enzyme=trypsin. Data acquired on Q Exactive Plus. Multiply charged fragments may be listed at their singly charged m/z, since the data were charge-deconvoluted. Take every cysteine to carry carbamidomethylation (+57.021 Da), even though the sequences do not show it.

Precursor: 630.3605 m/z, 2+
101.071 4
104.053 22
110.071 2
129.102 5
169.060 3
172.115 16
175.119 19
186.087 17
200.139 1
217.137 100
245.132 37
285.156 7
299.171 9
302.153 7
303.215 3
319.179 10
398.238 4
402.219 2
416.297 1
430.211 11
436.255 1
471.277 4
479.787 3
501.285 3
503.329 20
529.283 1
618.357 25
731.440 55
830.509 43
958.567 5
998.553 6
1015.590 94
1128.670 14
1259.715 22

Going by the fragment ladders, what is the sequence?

Neutral mass 1258.706 Da (precursor m/z 630.3605, 2+).

y ladder (C-terminus first), start = water + proton (19.018):
y1 175.119: +156.101 = R
y2 303.215: +128.096 = K
y3 416.297: +113.082 = L/I
y4 503.329: +87.032 = S
y5 618.357: +115.028 = D
y6 731.440: +113.083 = L/I
y7 830.509: +99.069 = V
y8 958.567: +128.058 = Q
y9 1015.590: +57.023 = G
y10 1128.670: +113.080 = L/I
From the final y ion to the whole peptide (MH+): 131.04 = M

From a start of one proton (1.007), the b ions read from the N-terminal end:
b2 245.132: +244.125 = a gap (could be F + P, or L/I + M, in either order)
b3 302.153: +57.021 = G
b4 430.211: +128.058 = Q
b5 529.283: +99.072 = V

Matched to MLGQVLDSLKR, 1258.707 Da calc. These steps cannot tell L from I.

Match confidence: 0.99
Annotation: y(1) 175.119; y(2) 303.215; y(3) 416.297; y(4) 503.329; y(5) 618.357; y(6) 731.440; y(7) 830.509; y(8) 958.567; y(8)^2 479.787; y(9) 1015.590; y(10) 1128.670; b(2) 245.132; b(3) 302.153; b(4) 430.211; b(5) 529.283; y(8)-NH3^2 471.277; y(9)-NH3 998.553; a(2) 217.137; a(4) 402.219; a(5) 501.285; p 1259.715; internal GQ 186.087; internal GQV 285.156; internal LGQ 299.171; internal LGQV 398.238; Imm-Q 101.071; Imm-M 104.053